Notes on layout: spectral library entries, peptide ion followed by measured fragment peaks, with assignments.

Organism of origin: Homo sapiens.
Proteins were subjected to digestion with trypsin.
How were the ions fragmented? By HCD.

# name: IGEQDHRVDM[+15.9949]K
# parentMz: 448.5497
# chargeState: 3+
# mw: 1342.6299
Mass & RelativeIntensity & annotation \\
101.071 & 7 & immonium Q \\
102.055 & 6 & immonium E \\
110.071 & 8 & immonium H \\
129.102 & 25 & y1-H2O \\
130.086 & 7 & y1-NH3 \\
143.118 & 6 & a2 \\
147.113 & 10 & y1 \\
159.076 & 11 & int GE-CO \\
171.112 & 9 & b2 \\
187.071 & 10 & int GE \\
230.150 & 19 & y2-CH4SO \\
244.093 & 8 & int QD \\
294.148 & 28 & y2 \\
369.206 & 9 & y6-CH4SO++ \\
370.106 & 12 &  \\
401.205 & 19 & y6++ \\
469.208 & 14 &  \\
482.236 & 7 &  \\
490.752 & 6 &  \\
508.264 & 9 & int DHRV \\
514.236 & 8 & y8-NH3++ \\
519.736 & 5 &  \\
522.748 & 8 & y8++ \\
525.753 & 5 & b9++ \\
542.726 & 6 &  \\
546.262 & 6 &  \\
551.731 & 10 &  \\
555.270 & 5 & y9-CH4SO++ \\
574.774 & 13 &  \\
575.271 & 13 &  \\
583.780 & 79 & y10-CH4SO++ \\
587.267 & 10 & y9++ \\
606.773 & 20 & y10-H2O++ \\
615.779 & 100 & y10++ \\
664.346 & 5 & y5 \\
737.409 & 5 &  \\
801.399 & 10 & y6 \\
852.426 & 5 & y7-CH4SO \\
916.426 & 7 & y7 \\
937.408 & 27 &  \\
//
Posterior probability: 99%

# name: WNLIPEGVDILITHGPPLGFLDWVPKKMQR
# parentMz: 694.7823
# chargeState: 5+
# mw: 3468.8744
Mass & RelativeIntensity & annotation \\
110.072 & 17 & immonium H \\
120.081 & 46 & immonium F \\
129.103 & 38 &  \\
159.092 & 46 & immonium W \\
199.108 & 15 & int PE-CO \\
199.181 & 23 &  \\
201.124 & 27 & int DI-CO \\
227.103 & 19 & int PE \\
229.119 & 16 & int DI \\
284.130 & 16 &  \\
301.130 & 54 & b2 \\
394.235 & 38 & y6++ \\
414.214 & 91 & b3 \\
498.221 & 64 & int PEGVD \\
499.304 & 20 & a4 \\
527.300 & 44 & b4 \\
536.809 & 23 & y8++ \\
594.322 & 15 & y9++ \\
669.364 & 20 & y17+++ \\
669.700 & 27 & y17+++ M+1 \\
703.048 & 19 & y18+++ \\
724.397 & 15 & y11++ \\
736.654 & 18 &  \\
736.906 & 32 &  \\
737.155 & 31 &  \\
740.742 & 24 & y19+++ \\
752.910 & 30 & y12++ \\
753.412 & 34 & y12++ M+1 \\
759.436 & 20 &  \\
778.440 & 52 & y20+++ \\
787.462 & 100 & y6 \\
810.415 & 25 & b7 \\
816.471 & 27 &  \\
854.478 & 49 & y22+++ \\
858.482 & 18 &  \\
886.543 & 16 &  \\
906.506 & 54 & y15++ \\
935.016 & 44 & y16++ \\
1003.544 & 18 & y17++ \\
1024.513 & 17 & b9 \\
//
Posterior probability: 99%

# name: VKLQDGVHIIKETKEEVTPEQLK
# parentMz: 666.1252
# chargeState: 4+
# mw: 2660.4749
Mass & RelativeIntensity & annotation \\
110.071 & 9 & immonium H \\
129.102 & 100 & y1-H2O \\
137.116 & 6 &  \\
147.112 & 7 & y1 \\
228.170 & 16 & b2 \\
242.149 & 4 & int LQ \\
252.179 & 16 &  \\
270.180 & 6 &  \\
306.169 & 5 &  \\
341.254 & 5 & b3 \\
355.160 & 5 & int PEQ \\
439.246 & 9 & b8++ \\
584.335 & 5 & b5 \\
614.349 & 27 & y5 \\
641.359 & 14 & b6 \\
641.604 & 16 &  \\
650.365 & 4 &  \\
681.890 & 5 &  \\
683.385 & 5 & b18+++ \\
693.386 & 5 & y18+++ \\
715.395 & 18 & y6 \\
732.061 & 6 &  \\
740.427 & 4 & b7 \\
768.413 & 4 &  \\
768.742 & 7 &  \\
774.414 & 5 & y20+++ \\
774.747 & 9 & y20+++ M+1 \\
779.915 & 5 & y13++ \\
812.109 & 36 & y21+++ \\
814.464 & 9 & y7 \\
836.459 & 7 & y14++ \\
836.960 & 10 & y14++ M+1 \\
854.808 & 5 & y22+++ \\
860.466 & 4 & b8-NH3 \\
893.003 & 5 & y15++ \\
893.501 & 6 & y15++ M+1 \\
943.504 & 8 & y8 \\
961.533 & 5 & y16++ \\
1072.550 & 9 & y9 \\
1097.089 & 5 & y19++ \\
//
Posterior probability: 99%